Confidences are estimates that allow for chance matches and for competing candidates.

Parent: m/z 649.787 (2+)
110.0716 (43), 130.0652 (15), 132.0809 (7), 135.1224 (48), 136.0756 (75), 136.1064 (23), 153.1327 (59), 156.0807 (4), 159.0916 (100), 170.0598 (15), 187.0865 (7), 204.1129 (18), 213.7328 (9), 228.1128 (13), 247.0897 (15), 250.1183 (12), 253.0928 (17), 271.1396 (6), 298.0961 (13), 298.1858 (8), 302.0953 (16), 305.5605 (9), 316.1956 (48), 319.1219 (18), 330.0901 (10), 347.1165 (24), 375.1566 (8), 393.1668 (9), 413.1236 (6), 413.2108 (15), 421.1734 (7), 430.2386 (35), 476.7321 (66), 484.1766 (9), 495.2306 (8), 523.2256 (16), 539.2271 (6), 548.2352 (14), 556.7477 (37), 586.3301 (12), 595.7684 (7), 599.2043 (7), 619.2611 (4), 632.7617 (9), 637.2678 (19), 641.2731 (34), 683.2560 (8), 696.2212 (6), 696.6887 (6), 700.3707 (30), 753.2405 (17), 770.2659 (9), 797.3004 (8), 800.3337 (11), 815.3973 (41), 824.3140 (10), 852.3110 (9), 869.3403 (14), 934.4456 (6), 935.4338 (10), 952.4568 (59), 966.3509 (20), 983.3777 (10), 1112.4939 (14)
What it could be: {"WC[+57.0215]HDNGVNYK[+6.0201]": 0.99}
PTMs: carbamidomethylation on C2 and a heavy SILAC label on K10; Elemental formula: C50[13C]6H77N17O17S; Monoisotopic mass: 1297.5605 Da; Matched intensity: 77%; Bond coverage: 9 of 9; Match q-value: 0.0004; Protein match: Fibronectin (Fn1, P11276); Species: Mus musculus; Measured neutral mass: 1297.559 Da
Explained peaks: 153.1327: y1, 316.1956: y2, 430.2386: y3, 586.3301: y5, 700.3707: y6, 815.3973: y7, 952.4568: y8, 476.7321: y8²⁺, 1112.4939: y9, 556.7477: y9²⁺, 347.1165: b2, 484.1766: b3, 599.2043: b4, 770.2659: b6, 869.3403: b7, 983.3777: b8, 135.1224: y1-H2O, 136.1064: y1-NH3, 298.1858: y2-H2O, 413.2108: y3-NH3, 934.4456: y8-H2O, 935.4338: y8-NH3, 548.2352: y9-NH3²⁺, 696.2212: b5-NH3, 753.2405: b6-NH3, 852.3110: b7-NH3, 966.3509: b8-NH3, 319.1219: a2, 641.2731: p-NH3²⁺, 253.0928: internal HD, 271.1396: internal NGV, 298.0961: internal C[+57.0215]H, 413.1236: internal C[+57.0215]HD, 110.0716: H immonium, 136.0756: Y immonium, 159.0916: W immonium

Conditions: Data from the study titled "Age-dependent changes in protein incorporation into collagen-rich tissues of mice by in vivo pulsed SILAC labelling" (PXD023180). Taxon: Mus musculus. Male mice were fed a heavy-lysine SILAC diet for 3-week pulses at different ages (weaning to 7 weeks, with or without a 3-week light chase; 12–15 weeks; 42–45 weeks). The study measured new protein incorporation into cartilage, bone, skin and plasma to follow proteome turnover during skeletal growth and ageing. Experimental condition: treatment: pulsed SILAC heavy lysine diet. Proteins were cut into peptides with trypsin. Note that fragmentation was by HCD.